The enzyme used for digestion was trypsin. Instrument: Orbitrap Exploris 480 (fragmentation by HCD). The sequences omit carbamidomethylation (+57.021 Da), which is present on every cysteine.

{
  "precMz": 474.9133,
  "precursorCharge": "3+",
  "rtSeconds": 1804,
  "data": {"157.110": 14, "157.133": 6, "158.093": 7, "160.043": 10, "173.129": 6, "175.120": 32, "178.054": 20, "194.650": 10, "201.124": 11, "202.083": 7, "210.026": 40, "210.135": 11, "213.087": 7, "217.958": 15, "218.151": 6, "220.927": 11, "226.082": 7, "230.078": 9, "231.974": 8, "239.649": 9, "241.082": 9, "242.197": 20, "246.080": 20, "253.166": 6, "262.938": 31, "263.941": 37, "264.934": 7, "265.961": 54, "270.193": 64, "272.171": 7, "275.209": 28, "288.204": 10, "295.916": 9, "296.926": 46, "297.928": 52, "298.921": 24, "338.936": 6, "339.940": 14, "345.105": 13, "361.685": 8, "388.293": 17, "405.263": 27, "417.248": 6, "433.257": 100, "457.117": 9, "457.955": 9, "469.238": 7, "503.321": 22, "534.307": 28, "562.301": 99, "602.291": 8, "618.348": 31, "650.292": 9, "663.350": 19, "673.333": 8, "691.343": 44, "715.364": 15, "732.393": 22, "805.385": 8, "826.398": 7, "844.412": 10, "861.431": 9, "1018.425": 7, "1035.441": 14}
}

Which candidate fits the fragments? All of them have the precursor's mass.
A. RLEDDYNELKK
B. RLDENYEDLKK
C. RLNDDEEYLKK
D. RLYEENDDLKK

Candidate D, RLYEENDDLKK. Ion matches (b and y): 5 for A, 6 for B, 5 for C and 13 for D.

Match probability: 0.99
Ions assigned: {"275.209": "y2", "388.293": "y3", "194.650": "y3^2", "503.321": "y4", "618.348": "y5", "732.393": "y6", "861.431": "y7", "270.193": "b2", "433.257": "b3", "562.301": "b4", "691.343": "b5", "805.385": "b6", "1035.441": "b8", "715.364": "y6-NH3", "844.412": "y7-NH3", "253.166": "b2-NH3", "673.333": "b5-H2O", "242.197": "a2", "405.263": "a3", "534.307": "a4", "663.350": "a5", "469.238": "precursor-NH3^3", "202.083": "int. ND-CO", "230.078": "int. ND", "345.105": "int. NDD"}